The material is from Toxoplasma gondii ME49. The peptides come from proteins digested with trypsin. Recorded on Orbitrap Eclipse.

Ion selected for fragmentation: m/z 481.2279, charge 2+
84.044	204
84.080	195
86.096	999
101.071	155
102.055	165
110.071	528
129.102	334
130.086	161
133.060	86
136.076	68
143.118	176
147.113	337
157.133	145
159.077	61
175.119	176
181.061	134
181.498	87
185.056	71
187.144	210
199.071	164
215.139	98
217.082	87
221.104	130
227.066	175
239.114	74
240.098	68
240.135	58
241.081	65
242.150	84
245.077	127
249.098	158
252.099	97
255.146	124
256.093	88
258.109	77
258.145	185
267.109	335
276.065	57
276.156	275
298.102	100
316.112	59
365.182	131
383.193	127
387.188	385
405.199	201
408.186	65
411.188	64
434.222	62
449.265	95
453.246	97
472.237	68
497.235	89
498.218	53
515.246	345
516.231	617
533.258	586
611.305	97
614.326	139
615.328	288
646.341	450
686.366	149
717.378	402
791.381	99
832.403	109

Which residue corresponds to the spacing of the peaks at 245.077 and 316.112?
Taking the difference yields 71.035, in agreement with alanine (A), residue mass 71.037.

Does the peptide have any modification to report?
No.

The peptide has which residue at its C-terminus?
Lysine, written K.

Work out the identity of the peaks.
147.113 → y1 +K
276.156 → y2 +E
405.199 → y3 +E
533.258 → y4 +Q
646.341 → y5 +L
717.378 → y6 +A
832.403 → y7 +D
245.077 → b2 +ED
316.112 → b3 +A
129.102 → y1-H2O
130.086 → y1-NH3
258.145 → y2-H2O
387.188 → y3-H2O
515.246 → y4-H2O
516.231 → y4-NH3
227.066 → b2-H2O
298.102 → b3-H2O
411.188 → b4-H2O
102.055 → a1
217.082 → a2
240.098 → int QE-H2O
242.150 → int LQ
258.109 → int QE
84.044 → imm(E-H2O)
84.080 → imm(K-NH3)
86.096 → imm(L/I)
101.071 → imm(Q)

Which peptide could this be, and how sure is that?
EDALQEEK
ID confidence: 0.99
Other contenders: none found

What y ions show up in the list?
y1, y2, y3, y4, y5, y6 and y7.

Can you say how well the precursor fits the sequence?
The calculated m/z comes out at 481.2273, for an error of +1.3 ppm.